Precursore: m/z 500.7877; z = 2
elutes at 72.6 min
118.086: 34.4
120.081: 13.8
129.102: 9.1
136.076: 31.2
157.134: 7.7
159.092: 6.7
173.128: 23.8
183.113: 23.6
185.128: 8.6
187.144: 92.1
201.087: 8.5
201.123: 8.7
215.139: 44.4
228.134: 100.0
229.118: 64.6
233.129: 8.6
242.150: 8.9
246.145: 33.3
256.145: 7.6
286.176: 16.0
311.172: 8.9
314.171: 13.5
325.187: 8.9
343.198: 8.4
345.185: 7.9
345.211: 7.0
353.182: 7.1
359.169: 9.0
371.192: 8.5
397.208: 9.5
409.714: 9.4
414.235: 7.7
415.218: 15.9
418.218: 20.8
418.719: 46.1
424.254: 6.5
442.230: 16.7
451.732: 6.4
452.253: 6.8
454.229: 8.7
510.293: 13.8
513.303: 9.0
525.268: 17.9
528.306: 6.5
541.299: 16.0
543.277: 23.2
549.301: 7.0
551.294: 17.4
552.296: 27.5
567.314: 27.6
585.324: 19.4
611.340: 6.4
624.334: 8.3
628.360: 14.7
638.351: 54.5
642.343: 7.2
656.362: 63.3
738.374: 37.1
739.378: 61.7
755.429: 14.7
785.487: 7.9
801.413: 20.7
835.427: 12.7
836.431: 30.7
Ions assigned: 118.086 = y(1), 246.145 = y(2), 345.211 = y(3), 215.139 = b(2), 286.176 = b(3), 415.218 = b(4), 528.306 = b(5), 585.324 = b(6), 656.362 = b(7), 755.429 = b(8), 228.134 = y(2)-H2O, 229.118 = y(2)-NH3, 397.208 = b(4)-H2O, 510.293 = b(5)-H2O, 567.314 = b(6)-H2O, 638.351 = b(7)-H2O, 187.144 = a(2), 242.150 = LGA internal, 314.171 = LAE internal, 371.192 = AELG internal
Peptide matches:
- TLAELGAVQV 99%
Modifications: none | Error: +0.8 ppm | Explained intensity: 49% | Bonds covered: 8 of 9 | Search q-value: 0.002 | Organism: Homo sapiens | Residues whose order the peaks leave open: T1-L2

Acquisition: The origin of the sample is Homo sapiens. Conditions of this sample: extract: HLA-I bound peptides (immunoprecipitation). The experiment did not involve protease digestion of the sample. The measurements used Orbitrap Fusion Lumos as the mass spectrometer and HCD for fragmentation.